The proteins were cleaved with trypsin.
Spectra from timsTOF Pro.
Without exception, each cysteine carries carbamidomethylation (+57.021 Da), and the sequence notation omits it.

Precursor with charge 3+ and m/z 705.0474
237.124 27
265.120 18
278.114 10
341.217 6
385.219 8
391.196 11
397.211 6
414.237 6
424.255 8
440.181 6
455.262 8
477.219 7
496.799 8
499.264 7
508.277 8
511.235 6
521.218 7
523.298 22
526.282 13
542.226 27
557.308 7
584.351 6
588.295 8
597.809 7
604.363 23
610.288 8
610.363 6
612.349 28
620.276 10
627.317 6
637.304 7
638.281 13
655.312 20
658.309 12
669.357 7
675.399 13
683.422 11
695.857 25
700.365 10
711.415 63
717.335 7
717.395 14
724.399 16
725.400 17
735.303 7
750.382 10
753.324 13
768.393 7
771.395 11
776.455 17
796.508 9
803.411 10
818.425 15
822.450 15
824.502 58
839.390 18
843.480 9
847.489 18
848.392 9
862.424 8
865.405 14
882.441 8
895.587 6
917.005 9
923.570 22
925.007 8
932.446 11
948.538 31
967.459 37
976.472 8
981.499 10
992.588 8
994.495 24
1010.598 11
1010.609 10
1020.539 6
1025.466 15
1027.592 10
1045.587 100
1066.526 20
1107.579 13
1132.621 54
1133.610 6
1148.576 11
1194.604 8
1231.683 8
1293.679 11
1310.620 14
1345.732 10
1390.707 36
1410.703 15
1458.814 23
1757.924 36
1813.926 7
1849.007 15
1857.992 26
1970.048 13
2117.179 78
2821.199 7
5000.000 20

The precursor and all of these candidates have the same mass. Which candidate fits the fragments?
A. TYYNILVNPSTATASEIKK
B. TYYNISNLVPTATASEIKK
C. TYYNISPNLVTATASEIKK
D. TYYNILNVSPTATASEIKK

Answer D: TYYNILNVSPTATASEIKK. Per candidate, the matched b and y ions number 17 for A, 15 for B, 15 for C and 20 for D.

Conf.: very strong
Assignments:
237.124,a2+
265.120,b2+
341.217,internal NIL
391.196,internal YNI
414.237,internal LNVS
455.262,internal NILN
523.298,y10++
542.226,b4+
604.363,y5+
627.317,a5+
637.304,b5-H2O+
638.281,b5-NH3+
655.312,b5+
675.399,y6+
750.382,b6-H2O+
768.393,b6+
776.455,y7+
843.480,y16++
847.489,y8+
865.405,b7-NH3+
882.441,b7+
925.007,y17++
948.538,y9+
981.499,b8+
1027.592,y10-H2O+
1045.587,y10+
1132.621,y11+
1148.576,b10-NH3+
1231.683,y12+
1345.732,y13+
1458.814,y14+
1849.007,y17+